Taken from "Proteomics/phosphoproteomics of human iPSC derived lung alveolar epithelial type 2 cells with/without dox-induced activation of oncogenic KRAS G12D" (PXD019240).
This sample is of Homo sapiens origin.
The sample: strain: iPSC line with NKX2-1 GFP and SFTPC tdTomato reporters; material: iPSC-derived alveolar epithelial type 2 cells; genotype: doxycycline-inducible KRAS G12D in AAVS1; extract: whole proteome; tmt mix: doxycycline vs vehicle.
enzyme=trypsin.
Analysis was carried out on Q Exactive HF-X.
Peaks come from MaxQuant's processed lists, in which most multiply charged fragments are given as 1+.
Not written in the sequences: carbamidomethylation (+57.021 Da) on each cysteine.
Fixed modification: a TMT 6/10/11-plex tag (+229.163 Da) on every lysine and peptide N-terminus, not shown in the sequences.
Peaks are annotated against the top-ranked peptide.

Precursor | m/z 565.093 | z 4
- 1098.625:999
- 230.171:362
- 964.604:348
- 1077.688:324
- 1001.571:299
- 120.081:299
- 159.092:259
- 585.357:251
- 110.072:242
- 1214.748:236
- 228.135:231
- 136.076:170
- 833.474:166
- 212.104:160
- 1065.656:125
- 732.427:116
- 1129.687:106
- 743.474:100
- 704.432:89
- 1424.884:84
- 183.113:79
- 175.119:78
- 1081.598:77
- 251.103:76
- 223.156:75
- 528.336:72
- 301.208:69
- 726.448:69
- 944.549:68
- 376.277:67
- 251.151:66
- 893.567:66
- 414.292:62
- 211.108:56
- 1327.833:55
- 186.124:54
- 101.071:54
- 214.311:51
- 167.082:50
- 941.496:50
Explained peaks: {"376.277": "y1", "893.567": "y3", "964.604": "y4", "1077.688": "y5", "1214.748": "y6", "1327.833": "y7", "1424.884": "y8", "301.208": "b1", "414.292": "b2", "528.336": "b3", "585.357": "b4", "732.427": "b5", "833.474": "b6", "704.432": "y8-NH3++", "223.156": "int. LH-CO", "228.135": "int. LN", "251.151": "int. LH", "110.072": "Imm-H", "120.081": "Imm-F", "230.171": "whole tag"}
Peptide call: ALNGFTPLHIACKK (prob. 99%)
Intensity explained: 52% | Bonds covered: 12 of 13 | Precursor neutral mass: 2256.343 Da